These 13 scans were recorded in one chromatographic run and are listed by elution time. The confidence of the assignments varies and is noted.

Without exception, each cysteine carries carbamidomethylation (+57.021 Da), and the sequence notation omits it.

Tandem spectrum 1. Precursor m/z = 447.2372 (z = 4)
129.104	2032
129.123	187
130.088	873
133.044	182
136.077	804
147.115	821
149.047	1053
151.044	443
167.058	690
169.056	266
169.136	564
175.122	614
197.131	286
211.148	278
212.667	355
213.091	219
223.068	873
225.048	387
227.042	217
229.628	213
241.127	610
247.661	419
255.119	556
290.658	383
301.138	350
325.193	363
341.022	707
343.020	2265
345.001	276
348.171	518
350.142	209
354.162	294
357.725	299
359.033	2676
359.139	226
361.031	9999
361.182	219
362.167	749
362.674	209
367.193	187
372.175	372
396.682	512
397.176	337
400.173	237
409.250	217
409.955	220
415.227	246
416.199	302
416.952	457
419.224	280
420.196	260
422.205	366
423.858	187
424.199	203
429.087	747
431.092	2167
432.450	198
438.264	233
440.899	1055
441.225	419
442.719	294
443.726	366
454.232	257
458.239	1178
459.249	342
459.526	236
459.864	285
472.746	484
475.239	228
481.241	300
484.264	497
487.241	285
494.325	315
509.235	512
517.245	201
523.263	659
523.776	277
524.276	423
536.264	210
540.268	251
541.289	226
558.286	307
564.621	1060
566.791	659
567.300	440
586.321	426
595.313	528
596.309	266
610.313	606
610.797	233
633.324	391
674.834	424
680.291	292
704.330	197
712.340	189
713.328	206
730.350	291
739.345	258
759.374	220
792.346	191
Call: LPVQESSTDDKKPGER
Posterior probability: 0.90
Lower-ranked matches: none found
Bond coverage: 13 of 15
Source protein: Signal peptidase complex subunit 1 (SPCS1, Q9Y6A9)
Measured neutral mass: 1784.920 Da
Fragment matches: 175.122 (y1) | 211.148 (b2) | 357.725 (y6++) | 361.182 (y3) | 415.227 (y7++) | 438.264 (b4) | 442.719 (p-H2O++++) | 458.239 (y4) | 472.746 (y8++) | 523.263 (y9++) | 558.286 (y15+++) | 566.791 (y10++) | 586.321 (y5) | 610.313 (y11++) | 674.834 (y12++) | 730.350 (y13-NH3++)

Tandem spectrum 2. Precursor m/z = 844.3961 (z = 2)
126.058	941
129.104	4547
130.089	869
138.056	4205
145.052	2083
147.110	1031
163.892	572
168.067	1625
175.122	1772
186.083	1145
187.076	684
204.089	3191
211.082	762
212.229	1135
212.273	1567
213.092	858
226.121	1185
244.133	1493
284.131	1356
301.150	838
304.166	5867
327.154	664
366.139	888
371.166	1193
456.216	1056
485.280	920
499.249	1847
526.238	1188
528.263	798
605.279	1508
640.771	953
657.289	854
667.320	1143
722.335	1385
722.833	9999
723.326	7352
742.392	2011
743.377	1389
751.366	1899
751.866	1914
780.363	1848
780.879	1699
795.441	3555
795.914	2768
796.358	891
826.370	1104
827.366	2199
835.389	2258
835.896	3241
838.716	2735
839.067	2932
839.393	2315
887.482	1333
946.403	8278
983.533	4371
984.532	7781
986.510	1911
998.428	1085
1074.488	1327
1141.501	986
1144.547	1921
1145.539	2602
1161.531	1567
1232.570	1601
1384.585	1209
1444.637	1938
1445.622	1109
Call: KDPDASKPEDWDER
Posterior probability: 0.99
Lower-ranked matches: none found
Bond coverage: 8 of 13
Source protein: Calreticulin (CALR, P27797)
Measured neutral mass: 1686.778 Da
Fragment matches: 175.122 (y1) | 226.121 (b2-H2O) | 244.133 (b2) | 304.166 (y2) | 456.216 (b4) | 605.279 (y4) | 722.833 (y12++) | 742.392 (b7) | 835.389 (p-H2O++) | 835.896 (p-H2O++ isotope) | 946.403 (y7) | 1074.488 (y8) | 1161.531 (y9) | 1232.570 (y10) | 1444.637 (y12)

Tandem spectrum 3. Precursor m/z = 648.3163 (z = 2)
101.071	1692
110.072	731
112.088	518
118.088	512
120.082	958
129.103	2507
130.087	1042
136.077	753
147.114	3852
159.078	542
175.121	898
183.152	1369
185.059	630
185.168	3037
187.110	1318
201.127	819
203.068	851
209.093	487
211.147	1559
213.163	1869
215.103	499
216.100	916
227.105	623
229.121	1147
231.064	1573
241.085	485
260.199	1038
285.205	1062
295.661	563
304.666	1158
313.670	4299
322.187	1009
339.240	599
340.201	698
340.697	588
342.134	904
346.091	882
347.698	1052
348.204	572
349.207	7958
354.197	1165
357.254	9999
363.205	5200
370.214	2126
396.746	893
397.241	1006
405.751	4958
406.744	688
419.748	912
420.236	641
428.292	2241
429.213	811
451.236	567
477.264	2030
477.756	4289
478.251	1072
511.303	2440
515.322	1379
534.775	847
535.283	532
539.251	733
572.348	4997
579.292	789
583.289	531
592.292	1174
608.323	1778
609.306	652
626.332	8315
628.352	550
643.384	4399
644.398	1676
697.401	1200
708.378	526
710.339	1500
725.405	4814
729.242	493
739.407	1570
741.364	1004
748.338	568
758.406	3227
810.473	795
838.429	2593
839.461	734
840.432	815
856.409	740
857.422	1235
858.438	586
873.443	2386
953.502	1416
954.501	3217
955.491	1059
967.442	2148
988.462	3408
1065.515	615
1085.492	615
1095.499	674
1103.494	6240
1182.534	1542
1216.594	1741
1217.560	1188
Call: ISQEQMQEFR
Posterior probability: 0.90
Lower-ranked matches: none found
Bond coverage: 8 of 9
Source protein: Alpha-actinin-4 (ACTN4, O43707)
Measured neutral mass: 1294.618 Da
Fragment matches: 101.071 (Imm-Q) | 112.088 (Imm-R-NH3) | 120.082 (Imm-F) | 175.121 (y1) | 201.127 (b2) | 322.187 (y2) | 451.236 (y3) | 539.251 (y8-H2O++) | 579.292 (y4) | 710.339 (y5) | 967.442 (y7) | 1095.499 (y8) | 1103.494 (b9-H2O) | 1182.534 (y9)

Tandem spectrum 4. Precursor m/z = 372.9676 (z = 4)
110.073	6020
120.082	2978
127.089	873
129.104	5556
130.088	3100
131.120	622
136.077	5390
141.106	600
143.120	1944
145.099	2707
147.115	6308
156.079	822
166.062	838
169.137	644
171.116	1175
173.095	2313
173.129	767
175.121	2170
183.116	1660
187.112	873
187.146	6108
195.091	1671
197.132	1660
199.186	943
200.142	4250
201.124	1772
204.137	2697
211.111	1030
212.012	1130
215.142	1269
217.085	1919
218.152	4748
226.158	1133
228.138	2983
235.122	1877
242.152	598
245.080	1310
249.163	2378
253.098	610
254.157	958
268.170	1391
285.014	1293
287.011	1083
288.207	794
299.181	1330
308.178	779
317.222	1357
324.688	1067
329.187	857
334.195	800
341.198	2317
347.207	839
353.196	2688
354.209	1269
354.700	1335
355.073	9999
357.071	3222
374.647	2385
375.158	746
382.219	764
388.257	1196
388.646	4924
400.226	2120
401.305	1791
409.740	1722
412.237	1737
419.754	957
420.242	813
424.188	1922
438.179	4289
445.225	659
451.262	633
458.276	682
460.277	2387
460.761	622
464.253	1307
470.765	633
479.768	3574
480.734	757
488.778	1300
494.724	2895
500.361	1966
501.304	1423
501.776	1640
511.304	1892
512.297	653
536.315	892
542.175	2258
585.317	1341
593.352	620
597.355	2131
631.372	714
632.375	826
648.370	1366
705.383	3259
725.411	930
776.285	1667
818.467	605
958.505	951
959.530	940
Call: ATINIGTIGHVAHGK
Posterior probability: 0.99
Lower-ranked matches: none found
Bond coverage: 11 of 14
Measured neutral mass: 1487.841 Da
Fragment matches: 110.073 (Imm-H) | 129.104 (y1-H2O) | 130.088 (y1-NH3) | 145.099 (a2) | 147.115 (y1) | 173.095 (b2) | 187.112 (y2-NH3) | 204.137 (y2) | 268.170 (b3-H2O) | 308.178 (int. IGH) | 324.688 (y6++) | 329.187 (int. TIN) | 341.198 (y3) | 353.196 (y7++) | 382.219 (b4-H2O) | 400.226 (b4) | 409.740 (y8++) | 412.237 (y4) | 451.262 (y9-H2O++) | 479.768 (y10-H2O++) | 488.778 (y10++) | 511.304 (y5) | 536.315 (y11-H2O++) | 648.370 (y6) | 705.383 (y7) | 818.467 (y8) | 959.530 (y10-NH3)

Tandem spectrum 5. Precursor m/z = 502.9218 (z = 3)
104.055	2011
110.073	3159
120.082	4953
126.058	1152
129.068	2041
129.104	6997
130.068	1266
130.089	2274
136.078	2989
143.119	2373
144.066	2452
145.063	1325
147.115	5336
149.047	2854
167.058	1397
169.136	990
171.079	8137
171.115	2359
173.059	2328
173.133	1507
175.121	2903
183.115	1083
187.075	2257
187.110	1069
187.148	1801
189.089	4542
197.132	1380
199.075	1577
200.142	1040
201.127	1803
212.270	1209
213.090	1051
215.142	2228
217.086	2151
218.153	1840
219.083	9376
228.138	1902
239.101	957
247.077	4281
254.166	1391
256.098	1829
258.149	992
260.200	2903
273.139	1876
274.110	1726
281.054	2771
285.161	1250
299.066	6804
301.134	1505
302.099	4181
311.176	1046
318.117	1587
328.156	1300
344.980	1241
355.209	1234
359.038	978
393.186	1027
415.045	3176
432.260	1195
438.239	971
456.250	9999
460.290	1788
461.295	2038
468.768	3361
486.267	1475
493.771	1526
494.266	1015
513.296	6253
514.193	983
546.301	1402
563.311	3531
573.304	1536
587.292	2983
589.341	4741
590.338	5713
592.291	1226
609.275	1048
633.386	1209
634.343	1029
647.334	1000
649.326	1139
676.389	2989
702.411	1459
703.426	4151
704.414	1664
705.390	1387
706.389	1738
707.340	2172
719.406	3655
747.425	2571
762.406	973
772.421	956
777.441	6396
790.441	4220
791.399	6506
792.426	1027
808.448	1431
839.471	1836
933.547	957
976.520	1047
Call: DMAVNWAGGLHHAK
Posterior probability: 0.95
Lower-ranked matches: none found
Bond coverage: 8 of 13
Source protein: Histone deacetylase 2 (HDAC2, Q92769)
Measured neutral mass: 1505.744 Da
Fragment matches: 104.055 (Imm-M) | 110.073 (Imm-H) | 129.104 (y1-H2O) | 130.089 (y1-NH3) | 147.115 (y1) | 200.142 (y2-H2O) | 201.127 (y2-NH3) | 218.153 (y2) | 219.083 (a2) | 247.077 (b2) | 318.117 (b3) | 355.209 (y3) | 514.193 (b5-NH3) | 719.406 (y7) | 790.441 (y8) | 976.520 (y9)

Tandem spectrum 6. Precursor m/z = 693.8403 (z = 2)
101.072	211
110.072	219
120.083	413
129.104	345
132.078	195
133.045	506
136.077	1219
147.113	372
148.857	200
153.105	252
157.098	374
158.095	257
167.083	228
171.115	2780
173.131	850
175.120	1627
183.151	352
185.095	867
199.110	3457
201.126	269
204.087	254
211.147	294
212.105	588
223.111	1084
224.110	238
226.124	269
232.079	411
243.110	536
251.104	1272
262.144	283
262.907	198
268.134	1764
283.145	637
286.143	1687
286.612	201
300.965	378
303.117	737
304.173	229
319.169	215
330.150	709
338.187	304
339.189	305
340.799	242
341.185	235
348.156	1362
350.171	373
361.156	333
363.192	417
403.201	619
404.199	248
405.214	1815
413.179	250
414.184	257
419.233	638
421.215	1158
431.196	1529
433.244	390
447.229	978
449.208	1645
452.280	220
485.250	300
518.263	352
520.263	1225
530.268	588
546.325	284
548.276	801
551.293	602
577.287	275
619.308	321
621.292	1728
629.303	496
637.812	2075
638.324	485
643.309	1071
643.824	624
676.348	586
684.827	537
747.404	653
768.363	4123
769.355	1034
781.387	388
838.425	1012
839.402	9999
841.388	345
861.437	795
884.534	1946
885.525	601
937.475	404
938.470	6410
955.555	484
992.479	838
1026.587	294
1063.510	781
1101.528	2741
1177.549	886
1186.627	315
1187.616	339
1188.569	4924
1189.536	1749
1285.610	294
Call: TPSYVAFTDTER
Posterior probability: 0.99
Lower-ranked matches: none found
Bond coverage: 9 of 11
Measured neutral mass: 1385.666 Da
Fragment matches: 120.083 (Imm-F) | 136.077 (Imm-Y) | 157.098 (int. PS-CO) | 158.095 (y1-NH3) | 167.083 (int. PS-H2O) | 171.115 (a2) | 175.120 (y1) | 185.095 (int. PS) | 199.110 (b2) | 223.111 (int. SY-CO) | 251.104 (int. SY) | 268.134 (b3-H2O) | 286.143 (b3) | 405.214 (y3) | 419.233 (int. VAFT) | 421.215 (a4) | 431.196 (b4-H2O) | 447.229 (int. PSYV) | 449.208 (b4) | 518.263 (int. PSYVA) | 530.268 (b5-H2O) | 548.276 (b5) | 619.308 (b6) | 621.292 (y5) | 643.309 (y11++) | 684.827 (p-H2O++) | 768.363 (y6) | 839.402 (y7) | 938.470 (y8) | 1101.528 (y9) | 1188.569 (y10) | 1285.610 (y11)

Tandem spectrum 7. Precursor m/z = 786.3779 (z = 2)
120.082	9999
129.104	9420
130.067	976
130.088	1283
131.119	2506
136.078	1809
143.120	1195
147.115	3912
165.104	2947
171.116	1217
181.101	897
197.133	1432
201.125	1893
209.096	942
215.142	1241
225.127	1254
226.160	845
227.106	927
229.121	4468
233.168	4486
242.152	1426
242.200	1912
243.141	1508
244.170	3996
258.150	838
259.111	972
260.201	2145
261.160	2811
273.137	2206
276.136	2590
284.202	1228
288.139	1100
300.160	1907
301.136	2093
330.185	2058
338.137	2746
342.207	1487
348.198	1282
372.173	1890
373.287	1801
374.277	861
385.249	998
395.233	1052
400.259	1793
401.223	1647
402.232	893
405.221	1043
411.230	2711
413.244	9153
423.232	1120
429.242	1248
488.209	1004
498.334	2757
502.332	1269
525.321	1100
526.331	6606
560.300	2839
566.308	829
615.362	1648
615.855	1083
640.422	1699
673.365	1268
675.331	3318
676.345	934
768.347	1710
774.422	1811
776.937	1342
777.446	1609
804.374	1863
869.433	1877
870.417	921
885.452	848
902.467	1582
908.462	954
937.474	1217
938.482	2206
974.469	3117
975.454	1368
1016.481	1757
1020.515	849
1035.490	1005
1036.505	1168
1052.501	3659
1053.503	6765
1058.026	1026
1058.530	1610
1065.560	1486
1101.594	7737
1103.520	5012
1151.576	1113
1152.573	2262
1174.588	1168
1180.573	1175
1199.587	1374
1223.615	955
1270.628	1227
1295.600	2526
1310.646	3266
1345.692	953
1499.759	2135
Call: EPEISFTSDNSFAK
Posterior probability: 0.65
Lower-ranked matches: none found
Measured neutral mass: 1570.741 Da
Fragment matches: 120.082 (Imm-F) | 129.104 (y1-H2O) | 130.088 (y1-NH3) | 147.115 (y1) | 201.125 (y2-NH3) | 209.096 (b2-H2O) | 227.106 (b2) | 338.137 (b3-H2O) | 348.198 (y3-NH3) | 566.308 (y5) | 768.347 (y7) | 804.374 (b7) | 1016.481 (y9) | 1103.520 (y10) | 1199.587 (y11-NH3)

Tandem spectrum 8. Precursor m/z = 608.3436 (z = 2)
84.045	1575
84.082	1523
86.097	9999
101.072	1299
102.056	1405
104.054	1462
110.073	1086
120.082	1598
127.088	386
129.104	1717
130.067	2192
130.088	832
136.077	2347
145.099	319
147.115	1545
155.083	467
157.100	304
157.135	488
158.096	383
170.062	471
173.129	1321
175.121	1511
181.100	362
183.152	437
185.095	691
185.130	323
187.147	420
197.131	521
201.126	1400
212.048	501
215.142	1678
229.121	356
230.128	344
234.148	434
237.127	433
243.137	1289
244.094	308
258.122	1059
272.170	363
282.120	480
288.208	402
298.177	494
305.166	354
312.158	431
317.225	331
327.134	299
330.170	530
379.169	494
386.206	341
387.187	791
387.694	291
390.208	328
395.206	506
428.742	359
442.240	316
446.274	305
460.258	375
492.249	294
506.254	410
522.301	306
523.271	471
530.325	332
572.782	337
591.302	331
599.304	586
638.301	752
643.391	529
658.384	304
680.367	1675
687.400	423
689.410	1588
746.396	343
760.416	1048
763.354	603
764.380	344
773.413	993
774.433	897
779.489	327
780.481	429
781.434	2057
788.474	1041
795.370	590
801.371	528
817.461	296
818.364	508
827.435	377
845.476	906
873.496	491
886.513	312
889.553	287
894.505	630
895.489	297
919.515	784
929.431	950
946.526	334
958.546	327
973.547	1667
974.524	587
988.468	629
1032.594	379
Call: LESLDQLELR
Posterior probability: 0.85
Lower-ranked matches: none found
Bond coverage: 7 of 9
Source protein: BAG family molecular chaperone regulator 2 (BAG2, O95816)
Measured neutral mass: 1214.673 Da
Fragment matches: 84.045 (Imm-E-H2O) | 86.097 (Imm-L/I) | 101.072 (Imm-Q) | 102.056 (Imm-E) | 158.096 (y1-NH3) | 175.121 (y1) | 215.142 (a2) | 243.137 (b2) | 288.208 (y2) | 312.158 (b3-H2O) | 330.170 (b3) | 530.325 (y4) | 658.384 (y5) | 773.413 (y6) | 781.434 (b7-H2O) | 886.513 (y7) | 973.547 (y8)

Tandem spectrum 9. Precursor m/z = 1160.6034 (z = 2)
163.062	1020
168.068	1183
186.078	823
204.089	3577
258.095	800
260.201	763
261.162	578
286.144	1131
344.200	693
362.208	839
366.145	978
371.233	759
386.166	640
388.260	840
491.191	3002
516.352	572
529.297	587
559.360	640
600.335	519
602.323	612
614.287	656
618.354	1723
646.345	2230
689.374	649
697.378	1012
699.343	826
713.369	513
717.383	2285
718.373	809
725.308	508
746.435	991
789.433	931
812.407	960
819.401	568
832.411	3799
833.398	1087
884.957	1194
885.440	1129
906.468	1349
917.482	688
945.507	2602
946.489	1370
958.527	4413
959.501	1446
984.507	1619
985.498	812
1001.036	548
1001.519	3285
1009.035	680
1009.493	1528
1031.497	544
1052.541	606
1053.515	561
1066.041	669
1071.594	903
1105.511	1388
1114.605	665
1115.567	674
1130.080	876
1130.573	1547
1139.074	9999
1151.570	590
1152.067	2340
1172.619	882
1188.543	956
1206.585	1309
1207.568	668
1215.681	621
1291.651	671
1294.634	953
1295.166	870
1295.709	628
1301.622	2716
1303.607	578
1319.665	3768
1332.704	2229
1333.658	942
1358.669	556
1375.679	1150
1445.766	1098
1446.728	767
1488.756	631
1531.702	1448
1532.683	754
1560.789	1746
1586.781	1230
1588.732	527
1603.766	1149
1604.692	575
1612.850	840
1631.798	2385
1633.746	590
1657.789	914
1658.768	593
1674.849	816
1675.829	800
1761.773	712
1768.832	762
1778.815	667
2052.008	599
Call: LFTFHADICTLPDTEK(carb)QIK
Posterior probability: 0.80
Lower-ranked matches: none found
Measured neutral mass: 2319.192 Da
Fragment matches: 260.201 (y2) | 261.162 (b2) | 344.200 (b3-H2O) | 362.208 (b3) | 371.233 (y3-NH3) | 388.260 (y3) | 559.360 (y4) | 614.287 (int. PDTEK(carb)) | 646.345 (b5) | 717.383 (b6) | 789.433 (y6) | 832.411 (b7) | 906.468 (y15++) | 945.507 (b8) | 984.507 (y8-NH3) | 1001.519 (y8) | 1105.511 (b9) | 1114.605 (y9) | 1151.570 (p-H2O++) | 1152.067 (p-NH3++) | 1188.543 (b10-H2O) | 1206.585 (b10) | 1215.681 (y10) | 1301.622 (b11-H2O) | 1319.665 (b11) | 1358.669 (y11-NH3) | 1375.679 (y11) | 1488.756 (y12) | 1531.702 (b13) | 1586.781 (y13-NH3) | 1657.789 (y14-NH3) | 1674.849 (y14)

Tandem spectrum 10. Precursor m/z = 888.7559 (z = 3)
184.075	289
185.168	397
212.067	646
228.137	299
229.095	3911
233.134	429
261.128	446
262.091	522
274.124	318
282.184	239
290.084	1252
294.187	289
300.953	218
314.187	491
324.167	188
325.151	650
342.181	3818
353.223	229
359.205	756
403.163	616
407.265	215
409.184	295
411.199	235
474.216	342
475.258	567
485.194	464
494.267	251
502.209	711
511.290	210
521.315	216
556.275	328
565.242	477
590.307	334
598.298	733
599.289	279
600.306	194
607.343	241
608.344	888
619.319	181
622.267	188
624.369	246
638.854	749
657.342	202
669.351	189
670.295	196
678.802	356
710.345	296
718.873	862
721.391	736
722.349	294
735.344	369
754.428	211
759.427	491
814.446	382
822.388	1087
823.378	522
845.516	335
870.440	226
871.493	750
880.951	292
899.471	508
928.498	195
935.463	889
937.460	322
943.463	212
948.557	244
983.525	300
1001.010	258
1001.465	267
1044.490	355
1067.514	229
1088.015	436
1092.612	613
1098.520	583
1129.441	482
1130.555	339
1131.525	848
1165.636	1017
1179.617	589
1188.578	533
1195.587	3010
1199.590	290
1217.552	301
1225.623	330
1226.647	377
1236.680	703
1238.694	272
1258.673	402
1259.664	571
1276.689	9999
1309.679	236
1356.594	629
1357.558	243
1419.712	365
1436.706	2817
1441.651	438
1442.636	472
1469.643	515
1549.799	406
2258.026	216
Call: CELSSSVQTDINLPYLTMDSSGPK, carrying a sodium ion in place of a proton (+21.982 Da) at an undetermined site
Posterior probability: 0.40
Lower-ranked matches: none found
Measured neutral mass: 2663.246 Da
Fragment matches: 262.091 (a2) | 290.084 (b2) | 403.163 (b3) | 475.258 (y5) | 598.298 (y11++) | 935.463 (y9) | 1001.010 (y18++) | 1044.490 (y19++) | 1088.015 (y20++) | 1098.520 (y10) | 1129.441 (b10) | 1131.525 (y21++) | 1195.587 (y11) | 1356.594 (b12) | 1469.643 (b13)

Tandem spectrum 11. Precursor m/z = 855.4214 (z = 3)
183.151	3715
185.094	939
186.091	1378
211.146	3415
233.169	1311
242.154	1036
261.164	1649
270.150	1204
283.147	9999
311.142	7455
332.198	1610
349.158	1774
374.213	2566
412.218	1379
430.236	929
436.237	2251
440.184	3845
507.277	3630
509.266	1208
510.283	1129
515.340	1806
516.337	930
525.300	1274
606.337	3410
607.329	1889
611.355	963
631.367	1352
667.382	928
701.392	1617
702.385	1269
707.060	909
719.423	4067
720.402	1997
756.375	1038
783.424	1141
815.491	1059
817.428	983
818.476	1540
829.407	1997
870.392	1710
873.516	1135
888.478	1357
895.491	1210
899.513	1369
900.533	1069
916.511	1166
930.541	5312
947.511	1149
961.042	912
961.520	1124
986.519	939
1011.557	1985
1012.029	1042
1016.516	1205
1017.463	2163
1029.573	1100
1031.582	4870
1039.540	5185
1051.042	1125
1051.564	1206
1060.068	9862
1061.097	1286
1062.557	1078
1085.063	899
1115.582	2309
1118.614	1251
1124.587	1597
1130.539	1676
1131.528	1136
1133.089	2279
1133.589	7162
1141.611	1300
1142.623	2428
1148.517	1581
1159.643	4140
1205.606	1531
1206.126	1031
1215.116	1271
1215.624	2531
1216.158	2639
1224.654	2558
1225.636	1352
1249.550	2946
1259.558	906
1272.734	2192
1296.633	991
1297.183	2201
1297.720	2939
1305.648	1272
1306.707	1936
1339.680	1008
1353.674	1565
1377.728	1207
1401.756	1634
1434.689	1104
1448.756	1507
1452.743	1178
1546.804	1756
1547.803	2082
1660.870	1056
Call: VPNDGCLNFIEENDEVLVAGFGR
Posterior probability: 0.90
Lower-ranked matches: none found
Bond coverage: 10 of 22
Source protein: Small ribosomal subunit protein uS12 (RPS23, P62266)
Measured neutral mass: 2563.242 Da
Fragment matches: 436.237 (y4) | 507.277 (y5) | 606.337 (y6) | 702.385 (y7-NH3) | 719.423 (y7) | 818.476 (y8) | 870.392 (b8) | 1017.463 (b9) | 1062.557 (y10) | 1130.539 (b10) | 1259.558 (b11) | 1305.648 (y12) | 1434.689 (y13)

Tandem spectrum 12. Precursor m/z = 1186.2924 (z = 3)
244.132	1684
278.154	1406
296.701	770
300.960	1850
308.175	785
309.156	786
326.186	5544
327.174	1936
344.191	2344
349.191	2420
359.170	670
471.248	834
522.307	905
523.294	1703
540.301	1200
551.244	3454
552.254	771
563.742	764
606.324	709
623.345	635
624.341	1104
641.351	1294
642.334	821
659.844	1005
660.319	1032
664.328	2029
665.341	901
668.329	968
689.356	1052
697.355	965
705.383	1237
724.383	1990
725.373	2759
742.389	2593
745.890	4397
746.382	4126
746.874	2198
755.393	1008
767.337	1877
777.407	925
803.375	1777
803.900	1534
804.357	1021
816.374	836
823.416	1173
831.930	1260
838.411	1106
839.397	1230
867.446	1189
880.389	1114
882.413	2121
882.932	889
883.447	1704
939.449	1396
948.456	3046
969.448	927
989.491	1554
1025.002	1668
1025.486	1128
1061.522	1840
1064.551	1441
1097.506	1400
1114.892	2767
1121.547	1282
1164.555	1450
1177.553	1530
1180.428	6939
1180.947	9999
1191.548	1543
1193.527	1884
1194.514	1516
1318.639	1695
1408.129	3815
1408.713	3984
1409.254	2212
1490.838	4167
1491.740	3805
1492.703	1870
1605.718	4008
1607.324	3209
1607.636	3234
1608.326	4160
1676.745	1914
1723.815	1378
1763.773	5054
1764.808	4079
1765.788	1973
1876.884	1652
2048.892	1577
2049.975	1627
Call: QSKPVTTPEEIAQVATISAN(deam)GDKEIGNIISDAMK
Posterior probability: 0.50
Lower-ranked matches: QSKPVTTPEEIAQVATISANGDKEIGN(deam)IISDAMK [0.35]
Localization is not certain.
Measured neutral mass: 3555.855 Da
Fragment matches (first sequence): 278.154 (y2) | 326.186 (b3-H2O) | 344.191 (b3) | 349.191 (y3) | 522.307 (b5-H2O) | 523.294 (b5-NH3) | 540.301 (b5) | 551.244 (y5) | 623.345 (b6-H2O) | 624.341 (b6-NH3) | 641.351 (b6) | 659.844 (y12++) | 664.328 (y6) | 724.383 (b7-H2O) | 725.373 (b7-NH3) | 742.389 (b7) | 745.890 (y14++) | 746.382 (b14-NH3++) | 777.407 (y7) | 803.375 (y15++) | 831.930 (b16-H2O++) | 882.413 (y17++) | 989.491 (y19++) | 1025.002 (y20++) | 1491.740 (b14-NH3) | 1607.324 (y31++) | 1876.884 (y18)

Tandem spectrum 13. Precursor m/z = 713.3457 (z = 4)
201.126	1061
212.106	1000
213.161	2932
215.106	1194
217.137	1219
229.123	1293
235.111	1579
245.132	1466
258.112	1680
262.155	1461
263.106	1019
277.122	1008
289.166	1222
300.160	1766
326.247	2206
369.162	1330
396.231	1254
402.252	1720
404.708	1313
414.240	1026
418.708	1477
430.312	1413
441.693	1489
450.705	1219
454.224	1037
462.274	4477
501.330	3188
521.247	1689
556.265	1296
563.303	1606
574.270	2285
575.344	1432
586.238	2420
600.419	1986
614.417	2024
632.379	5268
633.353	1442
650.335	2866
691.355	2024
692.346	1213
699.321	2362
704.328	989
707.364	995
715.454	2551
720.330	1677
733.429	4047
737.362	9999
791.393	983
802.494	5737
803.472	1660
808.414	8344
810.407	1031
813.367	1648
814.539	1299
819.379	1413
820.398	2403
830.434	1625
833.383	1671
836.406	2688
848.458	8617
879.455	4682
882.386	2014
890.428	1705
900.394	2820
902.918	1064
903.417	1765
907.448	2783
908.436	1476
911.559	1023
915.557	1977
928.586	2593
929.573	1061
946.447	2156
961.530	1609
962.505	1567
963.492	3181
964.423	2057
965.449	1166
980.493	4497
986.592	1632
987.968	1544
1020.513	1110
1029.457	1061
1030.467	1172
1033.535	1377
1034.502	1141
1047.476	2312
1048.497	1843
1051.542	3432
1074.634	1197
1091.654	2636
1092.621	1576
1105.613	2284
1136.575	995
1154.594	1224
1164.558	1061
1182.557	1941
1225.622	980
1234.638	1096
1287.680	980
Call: EK(carb)LCYVALDFEQEMATAASSSSLEK
Posterior probability: 0.90
Lower-ranked matches: none found
Bond coverage: 15 of 24
Measured neutral mass: 2849.354 Da
Fragment matches: 300.160 (int. ALD) | 369.162 (b5++) | 396.231 (b3-H2O) | 404.708 (y8++) | 414.240 (b3) | 418.708 (b6++) | 454.224 (b7++) | 556.265 (b4-H2O) | 563.303 (y5) | 574.270 (b4) | 650.335 (y6) | 720.330 (y14++) | 737.362 (y7) | 791.393 (y8-NH3) | 808.414 (y8) | 819.379 (b6-NH3) | 836.406 (b6) | 879.455 (y9) | 890.428 (b7-NH3) | 900.394 (b14++) | 907.448 (b7) | 980.493 (y10) | 1020.513 (b8) | 1033.535 (y11-H2O) | 1034.502 (y11-NH3) | 1048.497 (b18-H2O++) | 1051.542 (y11) | 1164.558 (y12-H2O) | 1182.557 (y12)

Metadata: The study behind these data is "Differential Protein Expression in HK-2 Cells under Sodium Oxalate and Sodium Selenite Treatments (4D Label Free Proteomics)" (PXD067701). The material is from Homo sapiens. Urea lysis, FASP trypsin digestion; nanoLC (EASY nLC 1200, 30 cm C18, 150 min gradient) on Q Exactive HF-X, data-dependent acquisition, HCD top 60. Conditions of this sample: strain: HK-2; material: cells; treatment: sodium oxalate. The enzyme used for digestion was trypsin. Note that fragmentation was by HCD.